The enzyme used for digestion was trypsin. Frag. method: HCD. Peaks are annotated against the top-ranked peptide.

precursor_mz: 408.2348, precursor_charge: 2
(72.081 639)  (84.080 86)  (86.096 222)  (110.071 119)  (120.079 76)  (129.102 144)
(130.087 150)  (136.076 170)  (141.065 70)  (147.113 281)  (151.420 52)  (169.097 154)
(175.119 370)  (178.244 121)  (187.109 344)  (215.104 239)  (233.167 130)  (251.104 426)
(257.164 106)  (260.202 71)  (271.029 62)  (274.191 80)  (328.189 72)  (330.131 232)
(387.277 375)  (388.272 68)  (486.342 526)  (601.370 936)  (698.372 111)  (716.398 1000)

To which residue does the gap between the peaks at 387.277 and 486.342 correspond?
Peak-to-peak difference 99.065; matches valine (V), residue mass 99.068.

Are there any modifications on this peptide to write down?
None to report.

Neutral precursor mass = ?
814.455 Da = 2 × (m/z − 1.00728).

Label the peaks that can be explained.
[(175.119, "y1"), (274.191, "y2"), (387.277, "y3"), (486.342, "y4"), (601.370, "y5"), (716.398, "y6"), (215.104, "b2"), (330.131, "b3"), (257.164, "y2-17"), (187.109, "a2"), (328.189, "internal-DVL"), (72.081, "imm. V"), (86.096, "imm. L/I")]

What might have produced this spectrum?
VDDVLVR, high

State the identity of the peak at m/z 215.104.
m/z 215.104 corresponds to b2, i.e. the first 2 residues (VD), charge 1+.